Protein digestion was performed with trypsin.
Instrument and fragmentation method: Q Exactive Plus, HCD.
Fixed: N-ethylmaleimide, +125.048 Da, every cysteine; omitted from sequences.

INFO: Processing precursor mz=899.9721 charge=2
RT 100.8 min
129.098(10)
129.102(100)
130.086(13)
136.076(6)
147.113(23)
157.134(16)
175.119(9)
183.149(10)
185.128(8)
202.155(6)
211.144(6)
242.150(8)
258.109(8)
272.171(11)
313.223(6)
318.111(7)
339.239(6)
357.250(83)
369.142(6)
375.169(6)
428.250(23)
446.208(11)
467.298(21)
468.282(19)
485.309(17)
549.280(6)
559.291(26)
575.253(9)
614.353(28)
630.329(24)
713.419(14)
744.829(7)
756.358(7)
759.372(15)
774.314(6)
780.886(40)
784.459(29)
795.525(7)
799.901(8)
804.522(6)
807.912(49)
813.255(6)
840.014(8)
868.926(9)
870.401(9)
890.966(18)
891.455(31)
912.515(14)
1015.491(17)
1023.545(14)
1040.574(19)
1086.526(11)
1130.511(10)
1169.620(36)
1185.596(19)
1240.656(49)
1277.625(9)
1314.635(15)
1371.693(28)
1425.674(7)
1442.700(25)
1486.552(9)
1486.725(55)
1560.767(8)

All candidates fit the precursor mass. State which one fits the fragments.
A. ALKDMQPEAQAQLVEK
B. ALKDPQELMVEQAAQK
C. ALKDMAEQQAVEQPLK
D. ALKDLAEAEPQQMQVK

The answer is C. A count of matched b and y ions gives 9 for A, 7 for B, 24 for C and 7 for D.

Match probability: 0.99
Fragment assignments:
y1-H2O: 129.102
y1-NH3: 130.086
y1: 147.113
a2: 157.134
internal PL-CO: 183.149
b2: 185.128
internal PL: 211.144
internal EQ: 258.109
b3: 313.223
internal DMA: 318.111
y3-H2O: 339.239
y3: 357.250
internal KDM: 375.169
b4: 428.250
internal KDMA: 446.208
y4-H2O: 467.298
y4-NH3: 468.282
y4: 485.309
b5: 559.291
y5: 614.353
b6: 630.329
y6: 713.419
b7: 759.372
y7: 784.459
y14^2+: 807.912
b8-NH3: 870.401
precursor-H2O^2+: 890.966
precursor-NH3^2+: 891.455
y8: 912.515
b9: 1015.491
y9-NH3: 1023.545
y9: 1040.574
b10: 1086.526
y10: 1169.620
b11: 1185.596
y11: 1240.656
b12: 1314.635
y12: 1371.693
b13-NH3: 1425.674
b13: 1442.700
y13: 1486.725